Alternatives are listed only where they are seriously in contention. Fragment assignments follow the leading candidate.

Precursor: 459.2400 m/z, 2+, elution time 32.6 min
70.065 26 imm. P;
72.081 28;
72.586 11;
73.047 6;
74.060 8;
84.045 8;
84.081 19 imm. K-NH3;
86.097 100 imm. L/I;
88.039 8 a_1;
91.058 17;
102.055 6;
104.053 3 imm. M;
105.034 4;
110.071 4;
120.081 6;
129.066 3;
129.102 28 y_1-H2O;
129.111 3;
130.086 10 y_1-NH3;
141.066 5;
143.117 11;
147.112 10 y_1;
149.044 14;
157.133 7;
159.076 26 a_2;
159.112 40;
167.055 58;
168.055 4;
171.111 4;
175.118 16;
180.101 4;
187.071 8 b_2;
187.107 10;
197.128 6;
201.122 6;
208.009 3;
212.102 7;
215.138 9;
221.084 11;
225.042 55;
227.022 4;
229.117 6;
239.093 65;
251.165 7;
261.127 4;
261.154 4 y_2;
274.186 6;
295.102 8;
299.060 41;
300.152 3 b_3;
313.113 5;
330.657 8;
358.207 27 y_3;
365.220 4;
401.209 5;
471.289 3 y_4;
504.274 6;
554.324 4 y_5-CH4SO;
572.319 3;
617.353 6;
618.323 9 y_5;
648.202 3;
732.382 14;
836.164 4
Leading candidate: DAIM(+15.99)IPNK (prob. 99%)
Modified residues: oxidation on M4 | Formula: C39H68N10O13S | Monoisotopic mass: 916.4688 Da | Bond coverage: 6 of 7 | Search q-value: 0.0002 | Protein: Polyribonucleotide nucleotidyltransferase (pnp, A0A0K2GJQ2) | Protein positions: 254-261 | Species: Nitrospira moscoviensis | Stretches of unproven order: D1-A2

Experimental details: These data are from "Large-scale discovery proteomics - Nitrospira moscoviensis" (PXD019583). The sample comes from Nitrospira moscoviensis. The protease used was trypsin. Spectra from Q Exactive.